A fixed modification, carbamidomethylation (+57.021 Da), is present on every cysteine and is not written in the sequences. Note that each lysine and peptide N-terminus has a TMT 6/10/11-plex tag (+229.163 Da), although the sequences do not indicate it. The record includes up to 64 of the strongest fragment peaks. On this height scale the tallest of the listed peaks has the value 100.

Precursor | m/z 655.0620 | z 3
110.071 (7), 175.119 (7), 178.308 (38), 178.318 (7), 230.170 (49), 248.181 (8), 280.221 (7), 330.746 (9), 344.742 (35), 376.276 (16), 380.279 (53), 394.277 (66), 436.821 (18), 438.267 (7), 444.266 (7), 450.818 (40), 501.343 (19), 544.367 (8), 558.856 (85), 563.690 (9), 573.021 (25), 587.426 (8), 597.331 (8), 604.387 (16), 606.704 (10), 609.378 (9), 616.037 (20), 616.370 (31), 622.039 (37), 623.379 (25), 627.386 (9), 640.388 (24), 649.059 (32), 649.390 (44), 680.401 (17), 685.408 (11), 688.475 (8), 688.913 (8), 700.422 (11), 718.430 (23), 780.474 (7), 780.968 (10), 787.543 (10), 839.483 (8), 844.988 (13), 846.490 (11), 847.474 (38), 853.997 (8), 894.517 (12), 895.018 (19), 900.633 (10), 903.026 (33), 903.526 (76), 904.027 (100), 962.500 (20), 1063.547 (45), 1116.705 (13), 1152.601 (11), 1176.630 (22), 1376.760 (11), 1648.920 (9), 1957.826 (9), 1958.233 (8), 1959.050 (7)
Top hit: KTVITDENKEV
Chance of being right: 99%
Elemental formula: C78[13C]12H154N17[15N]3O27; Error: +1.8 ppm; Intensity explained: 47%; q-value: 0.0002; Protein: Uncharacterized protein At5g48480 (At5g48480, Q9LV66); Protein positions: 156-166; Organism: Arabidopsis thaliana; Neutral mass: 1962.164 Da; Order taken from the database: K9-V11
Peak annotations:
110.071 7 none
175.119 7 none
178.308 38 none
178.318 7 none
230.170 49 whole tag
248.181 8 none
280.221 7 none
330.746 9 none
344.742 35 b2++
376.276 16 none
380.279 53 none
394.277 66 b3++
436.821 18 none
438.267 7 none
444.266 7 none
450.818 40 b4++
501.343 19 b5++
544.367 8 none
558.856 85 b6++
563.690 9 none
573.021 25 none
587.426 8 b1+
597.331 8 none
604.387 16 y3+
606.704 10 none
609.378 9 none
616.037 20 none
616.370 31 none
622.039 37 none
623.379 25 b7++
627.386 9 none
640.388 24 none
649.059 32 p-H2O+++
649.390 44 p-NH3+++
680.401 17 b8++
685.408 11 none
688.475 8 b2+
688.913 8 none
700.422 11 y4-H2O+
718.430 23 y4+
780.474 7 none
780.968 10 none
787.543 10 b3+
839.483 8 none
844.988 13 none
846.490 11 none
847.474 38 y5+
853.997 8 none
894.517 12 none
895.018 19 none
900.633 10 b4+
903.026 33 none
903.526 76 none
904.027 100 none
962.500 20 y6+
1063.547 45 y7+
1116.705 13 b6+
1152.601 11 none
1176.630 22 y8+
1376.760 11 y10+
1648.920 9 none
1957.826 9 none
1958.233 8 none
1959.050 7 none

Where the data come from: Organism of origin: Arabidopsis thaliana. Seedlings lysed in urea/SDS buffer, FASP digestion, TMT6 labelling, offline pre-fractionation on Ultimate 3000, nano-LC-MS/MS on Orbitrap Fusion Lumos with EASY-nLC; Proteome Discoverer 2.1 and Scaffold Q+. The sample: strain: Col-4; material: seedlings; genotype: wild type; medium: half-strength Murashige and Skoog, 1% sucrose, agar; fraction: 5. Cleaved with trypsin. Fragmentation by HCD; spectra measured on Orbitrap Fusion Lumos.